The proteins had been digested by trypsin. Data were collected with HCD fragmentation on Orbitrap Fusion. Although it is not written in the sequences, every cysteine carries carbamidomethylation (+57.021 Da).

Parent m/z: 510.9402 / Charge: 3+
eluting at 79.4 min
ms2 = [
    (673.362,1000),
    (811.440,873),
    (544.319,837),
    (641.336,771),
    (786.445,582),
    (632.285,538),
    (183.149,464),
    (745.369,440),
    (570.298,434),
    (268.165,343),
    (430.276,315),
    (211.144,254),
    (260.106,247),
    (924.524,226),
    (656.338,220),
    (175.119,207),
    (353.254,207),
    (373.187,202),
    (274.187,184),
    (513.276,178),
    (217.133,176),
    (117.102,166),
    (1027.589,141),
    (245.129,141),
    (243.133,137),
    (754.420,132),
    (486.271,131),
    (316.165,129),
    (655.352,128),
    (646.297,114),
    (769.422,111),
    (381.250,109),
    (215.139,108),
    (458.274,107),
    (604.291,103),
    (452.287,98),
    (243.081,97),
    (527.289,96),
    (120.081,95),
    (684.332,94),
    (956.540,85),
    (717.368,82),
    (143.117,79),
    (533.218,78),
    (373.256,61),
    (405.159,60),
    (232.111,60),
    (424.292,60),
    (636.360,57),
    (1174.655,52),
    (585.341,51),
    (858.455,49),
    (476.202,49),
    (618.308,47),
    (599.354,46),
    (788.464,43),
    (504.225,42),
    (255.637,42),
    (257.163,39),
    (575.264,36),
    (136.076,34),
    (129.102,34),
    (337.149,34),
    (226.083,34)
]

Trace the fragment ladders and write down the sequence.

The precursor appears at m/z 510.9402 with charge 3+; its neutral mass is 1529.799 Da.

Reading from the C-terminal end, the y series starts at water plus a proton (19.018):
y1 175.119: +156.101 = R
y2 274.187: +99.068 = V
y3 373.256: +99.069 = V
y4 430.276: +57.020 = G
y5 544.319: +114.043 = N
y6 673.362: +129.043 = E
y7 786.445: +113.083 = L/I
y 1027.589: +241.144 = possibly L/I + Q (order not shown)
y 1174.655: +147.066 = F
The whole peptide (MH+) lies 356.15 above the last y ion, matching a gap, left open

Reading from the N-terminal end, the b series starts at a proton (1.007):
b2 260.106: +259.099 = possibly C(+57.02) + V, or M + Q (order not shown)
b4 504.225: +244.119 = possibly F + P, or L/I + M (order not shown)
b5 575.264: +71.039 = A
b6 632.285: +57.021 = G
b7 745.369: +113.084 = L/I
b8 858.455: +113.086 = L/I

Given the precursor mass, the b ion at 260.106 and the y ion at 1174.655 break bonds that are 97.05 apart: P

Combined: [259.099 Da]PFAGLLENGVVR. These steps give only the mass of each gap. I and L are not distinguished.

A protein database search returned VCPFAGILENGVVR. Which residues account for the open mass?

Gap 259.099 -> VC[Carbamidomethyl] (259.099)
Its calculated mass is 1529.802 Da, and the precursor gives 1529.799.

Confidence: 99%
Fragment annotation: y1 = 175.119, y2 = 274.187, y3 = 373.256, y4 = 430.276, y5 = 544.319, y6 = 673.362, y7 = 786.445, y10 = 1027.589, y11 = 1174.655, y12++ = 636.360, b2 = 260.106, b4 = 504.225, b5 = 575.264, b6 = 632.285, b7 = 745.369, b8 = 858.455, y2-NH3 = 257.163, y5-NH3 = 527.289, y6-H2O = 655.352, y6-NH3 = 656.338, y7-NH3 = 769.422, a2 = 232.111, a6 = 604.291, internal LE-CO = 215.139, internal PF-CO = 217.133, internal LE = 243.133, internal PF = 245.129, internal PFA = 316.165, internal PFAG = 373.187, internal CPF = 405.159, internal PFAGI = 486.271, internal PFAGIL = 599.354, imm. F = 120.081